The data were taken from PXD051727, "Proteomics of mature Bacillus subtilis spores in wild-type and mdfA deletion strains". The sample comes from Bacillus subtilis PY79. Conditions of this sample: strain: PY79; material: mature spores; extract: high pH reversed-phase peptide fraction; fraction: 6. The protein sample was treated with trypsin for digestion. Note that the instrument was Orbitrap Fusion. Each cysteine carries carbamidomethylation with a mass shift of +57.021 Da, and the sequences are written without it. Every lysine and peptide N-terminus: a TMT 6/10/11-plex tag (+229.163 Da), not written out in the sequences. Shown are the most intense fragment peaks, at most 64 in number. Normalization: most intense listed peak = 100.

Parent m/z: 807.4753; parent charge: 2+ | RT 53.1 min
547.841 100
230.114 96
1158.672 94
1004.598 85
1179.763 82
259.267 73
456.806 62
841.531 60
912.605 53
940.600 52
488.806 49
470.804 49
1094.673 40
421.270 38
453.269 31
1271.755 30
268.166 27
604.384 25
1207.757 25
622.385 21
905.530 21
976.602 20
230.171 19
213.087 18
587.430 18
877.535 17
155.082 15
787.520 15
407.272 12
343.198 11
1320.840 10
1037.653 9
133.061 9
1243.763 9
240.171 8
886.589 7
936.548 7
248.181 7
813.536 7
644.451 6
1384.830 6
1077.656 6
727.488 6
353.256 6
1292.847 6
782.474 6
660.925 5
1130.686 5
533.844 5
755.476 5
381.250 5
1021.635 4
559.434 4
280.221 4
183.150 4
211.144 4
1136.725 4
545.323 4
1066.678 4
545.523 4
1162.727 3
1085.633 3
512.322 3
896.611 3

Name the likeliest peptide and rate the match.
KGM[+15.9949]NVPGILPN
Confidence: secure, 99%
Could also be: nothing close

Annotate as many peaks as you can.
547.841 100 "?"
230.114 96 "y2"
1158.672 94 "b7"
1004.598 85 "b5"
1179.763 82 "?"
259.267 73 "?"
456.806 62 "?"
841.531 60 "b4-CH4SO"
912.605 53 "?"
940.600 52 "b5-CH4SO"
488.806 49 "?"
470.804 49 "?"
1094.673 40 "b7-CH4SO"
421.270 38 "?"
453.269 31 "?"
1271.755 30 "b8"
268.166 27 "internal-PGI"
604.384 25 "?"
1207.757 25 "b8-CH4SO"
622.385 21 "?"
905.530 21 "b4"
976.602 20 "a5"
230.171 19 "tag ion"
213.087 18 "y2-NH3"
587.430 18 "b1"
877.535 17 "a4"
155.082 15 "?"
787.520 15 "?"
407.272 12 "?"
343.198 11 "y3"
1320.840 10 "b9-CH4SO"
1037.653 9 "b6-CH4SO"
133.061 9 "y1"
1243.763 9 "a8"
240.171 8 "?"
886.589 7 "?"
936.548 7 "?"
248.181 7 "?"
813.536 7 "?"
644.451 6 "b2"
1384.830 6 "b9"
1077.656 6 "?"
727.488 6 "b3-CH4SO"
353.256 6 "?"
1292.847 6 "?"
782.474 6 "?"
660.925 5 "?"
1130.686 5 "?"
533.844 5 "?"
755.476 5 "?"
381.250 5 "internal-PGIL"
1021.635 4 "?"
559.434 4 "a1"
280.221 4 "?"
183.150 4 "?"
211.144 4 "?"
1136.725 4 "?"
545.323 4 "?"
1066.678 4 "?"
545.523 4 "?"
1162.727 3 "?"
1085.633 3 "?"
512.322 3 "?"
896.611 3 "?"

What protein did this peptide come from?
Spore coat protein I (cotI, O34656), residues 94 to 104.

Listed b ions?
b1, b2, b4, b5, b7, b8 and b9.